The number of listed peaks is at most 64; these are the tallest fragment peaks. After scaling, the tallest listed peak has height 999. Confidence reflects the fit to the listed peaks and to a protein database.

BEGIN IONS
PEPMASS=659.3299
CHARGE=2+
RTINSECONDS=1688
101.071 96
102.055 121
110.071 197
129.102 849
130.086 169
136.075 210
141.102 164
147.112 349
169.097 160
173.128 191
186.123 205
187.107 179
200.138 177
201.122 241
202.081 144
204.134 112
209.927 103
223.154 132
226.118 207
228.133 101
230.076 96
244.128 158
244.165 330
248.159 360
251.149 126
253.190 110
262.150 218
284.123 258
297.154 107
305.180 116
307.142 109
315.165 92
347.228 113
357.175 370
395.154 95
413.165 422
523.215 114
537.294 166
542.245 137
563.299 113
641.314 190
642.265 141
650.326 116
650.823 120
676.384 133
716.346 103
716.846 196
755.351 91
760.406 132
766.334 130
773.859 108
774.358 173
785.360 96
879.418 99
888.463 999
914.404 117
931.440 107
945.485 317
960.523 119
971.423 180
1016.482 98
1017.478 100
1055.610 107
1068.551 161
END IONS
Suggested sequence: DNQTVEHLHPK (favoured)
Peak labels: 147.112 = y1; 244.165 = y2; 760.406 = y6; 960.523 = y8; 230.076 = b2; 129.102 = y1-H2O; 130.086 = y1-NH3; 202.081 = a2; 650.326 = p-H2O++; 101.071 = imm Q; 102.055 = imm E; 110.071 = imm H; 650.823 = p-H2O++ 13C

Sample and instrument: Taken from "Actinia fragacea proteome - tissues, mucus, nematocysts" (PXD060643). Organism: Actinia fragacea. Experimental condition: extract: SDT buffer protein extract, trypsin digest. The digest was prepared with trypsin. Measurements were performed with Q Exactive HF as the instrument.